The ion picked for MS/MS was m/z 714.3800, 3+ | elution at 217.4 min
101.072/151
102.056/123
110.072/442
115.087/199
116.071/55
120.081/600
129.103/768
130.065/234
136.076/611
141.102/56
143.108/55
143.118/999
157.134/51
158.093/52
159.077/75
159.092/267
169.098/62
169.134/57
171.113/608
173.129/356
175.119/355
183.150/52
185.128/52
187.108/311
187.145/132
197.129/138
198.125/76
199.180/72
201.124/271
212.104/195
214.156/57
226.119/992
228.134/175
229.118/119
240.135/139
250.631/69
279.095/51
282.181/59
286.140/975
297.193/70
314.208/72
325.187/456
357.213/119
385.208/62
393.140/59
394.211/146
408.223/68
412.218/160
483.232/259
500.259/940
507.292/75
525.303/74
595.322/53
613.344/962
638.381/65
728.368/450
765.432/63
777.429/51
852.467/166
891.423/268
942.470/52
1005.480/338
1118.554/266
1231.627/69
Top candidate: GLDVPQ[Deamidated]VSLIINYDLPNNR [probable, 90%] or GLDVPQVSLIINYDLPNNR picked at isotope +1 [outside chance, 5%]
Deamidation and a 13C precursor both add about 1 Da.
Modified residues: deamidation on Q6 | Chemical formula: C95H153N25O31 | Precursor error: +0.8 ppm | Bond coverage: 11 of 18 | Precursor neutral mass: 2140.118 Da
Ion assignments (first sequence):
101.072/151 (unknown)
102.056/123 (unknown)
110.072/442 (unknown)
115.087/199 (unknown)
116.071/55 (unknown)
120.081/600 (unknown)
129.103/768 (unknown)
130.065/234 (unknown)
136.076/611 (imm Y)
141.102/56 (unknown)
143.108/55 (unknown)
143.118/999 (a2)
157.134/51 (unknown)
158.093/52 (y1-NH3)
159.077/75 (unknown)
159.092/267 (unknown)
169.098/62 (int VS-H2O)
169.134/57 (int VP-CO)
171.113/608 (b2)
173.129/356 (int SL-CO)
175.119/355 (y1)
183.150/52 (unknown)
185.128/52 (unknown)
187.108/311 (int VS)
187.145/132 (unknown)
197.129/138 (int VP)
198.125/76 (unknown)
199.180/72 (unknown)
201.124/271 (int SL)
212.104/195 (int PN)
214.156/57 (unknown)
226.119/992 (unknown)
228.134/175 (int IN)
229.118/119 (int LD)
240.135/139 (unknown)
250.631/69 (y4++)
279.095/51 (unknown)
282.181/59 (unknown)
286.140/975 (b3)
297.193/70 (unknown)
314.208/72 (int SLI)
325.187/456 (int LPN)
357.213/119 (a4)
385.208/62 (b4)
393.140/59 (int NYD)
394.211/146 (unknown)
408.223/68 (unknown)
412.218/160 (unknown)
483.232/259 (y4-NH3)
500.259/940 (y4)
507.292/75 (unknown)
525.303/74 (unknown)
595.322/53 (unknown)
613.344/962 (y5)
638.381/65 (unknown)
728.368/450 (y6)
765.432/63 (unknown)
777.429/51 (unknown)
852.467/166 (unknown)
891.423/268 (y7)
942.470/52 (unknown)
1005.480/338 (y8)
1118.554/266 (y9)
1231.627/69 (y10)

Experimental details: Sample species: Homo sapiens. Conditions of this sample: material: peripheral blood mononuclear cells; treatment: untreated control; extract: cytoplasmic proteins; method: LC-MS/MS, Q Exactive. The proteins had been digested by trypsin. Fragmentation by HCD.